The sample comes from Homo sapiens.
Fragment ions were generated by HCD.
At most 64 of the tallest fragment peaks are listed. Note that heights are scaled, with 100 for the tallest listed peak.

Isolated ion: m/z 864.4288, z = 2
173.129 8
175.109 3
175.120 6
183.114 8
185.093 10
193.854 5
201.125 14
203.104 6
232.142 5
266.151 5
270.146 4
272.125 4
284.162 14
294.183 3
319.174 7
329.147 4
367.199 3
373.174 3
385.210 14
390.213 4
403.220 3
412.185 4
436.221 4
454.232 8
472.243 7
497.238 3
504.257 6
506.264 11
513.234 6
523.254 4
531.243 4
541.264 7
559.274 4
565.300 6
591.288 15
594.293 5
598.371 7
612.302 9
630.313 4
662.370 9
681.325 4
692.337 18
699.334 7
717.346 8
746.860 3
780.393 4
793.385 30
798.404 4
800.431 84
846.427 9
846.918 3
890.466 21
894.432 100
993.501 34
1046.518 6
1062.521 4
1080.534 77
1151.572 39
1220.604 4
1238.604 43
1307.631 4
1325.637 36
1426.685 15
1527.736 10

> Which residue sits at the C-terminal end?
Arginine, i.e. R.

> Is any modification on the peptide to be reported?
No, none.

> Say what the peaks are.
175.120 is y1 +R | 232.142 is y2 +G | 319.174 is y3 +S | 390.213 is y4 +A | 504.257 is y5 +N | 591.288 is y6 +S | 692.337 is y7 +T | 793.385 is y8 +T | 894.432 is y9 +T | 993.501 is y10 +V | 1080.534 is y11 +S | 1151.572 is y12 +A | 1238.604 is y13 +S | 1325.637 is y14 +S | 1426.685 is y15 +T | 1527.736 is y16 +T | 201.125 is b2 +VT | 403.220 is b4 +TT | 1062.521 is y11-18 | 1220.604 is y13-18 | 1307.631 is y14-18 | 183.114 is b2-18 | 284.162 is b3-18 | 385.210 is b4-18 | 472.243 is b5-18 | 559.274 is b6-18 | 630.313 is b7-18 | 717.346 is b8-18 | 173.129 is a2 | 175.109 is internal-TT-28 | 185.093 is internal-TT-18 | 203.104 is internal-TT

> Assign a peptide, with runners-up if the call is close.
1) VTTTSSASVTTTSNASGR 99%

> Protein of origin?
Keratin, type I cytoskeletal 13 (KRT13, P13646), residues 433 to 450.

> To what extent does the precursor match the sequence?
By calculation the m/z is 864.4239, which means an error of +5.6 ppm.

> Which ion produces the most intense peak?
m/z: 894.432 | Ion: y9 | Description: the last 9 residues (TTTSNASGR), charge 1+